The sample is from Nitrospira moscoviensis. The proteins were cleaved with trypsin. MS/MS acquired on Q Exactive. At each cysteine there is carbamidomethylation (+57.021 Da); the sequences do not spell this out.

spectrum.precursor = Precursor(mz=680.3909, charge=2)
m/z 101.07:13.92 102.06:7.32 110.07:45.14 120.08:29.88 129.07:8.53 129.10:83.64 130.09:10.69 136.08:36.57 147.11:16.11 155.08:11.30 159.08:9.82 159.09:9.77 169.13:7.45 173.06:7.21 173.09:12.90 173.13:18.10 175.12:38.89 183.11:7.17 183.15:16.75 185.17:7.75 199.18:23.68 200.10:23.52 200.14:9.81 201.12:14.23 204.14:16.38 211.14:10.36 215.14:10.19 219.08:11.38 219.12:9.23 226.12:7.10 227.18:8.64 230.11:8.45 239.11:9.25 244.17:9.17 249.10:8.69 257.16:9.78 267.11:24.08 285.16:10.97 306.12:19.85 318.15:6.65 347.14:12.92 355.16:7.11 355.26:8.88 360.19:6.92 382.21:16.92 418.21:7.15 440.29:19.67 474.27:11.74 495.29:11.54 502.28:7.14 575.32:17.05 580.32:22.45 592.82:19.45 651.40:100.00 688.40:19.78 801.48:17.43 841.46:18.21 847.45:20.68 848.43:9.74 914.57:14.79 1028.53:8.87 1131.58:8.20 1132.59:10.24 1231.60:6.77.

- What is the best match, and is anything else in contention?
  GAAM[Oxidation]VLIITGNVGK
Estimated probability: 99%

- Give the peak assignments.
  y1 147.11
y2 204.14
y5 474.27
y6 575.32
y7 688.40
y8 801.48
y9 914.57
b2 129.07
b3 200.10
b4 347.14
y1-H2O 129.10
y1-NH3 130.09
b5-CH4SO 382.21
b6-CH4SO 495.29
a2 101.07

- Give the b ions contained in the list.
  b2, b3 and b4.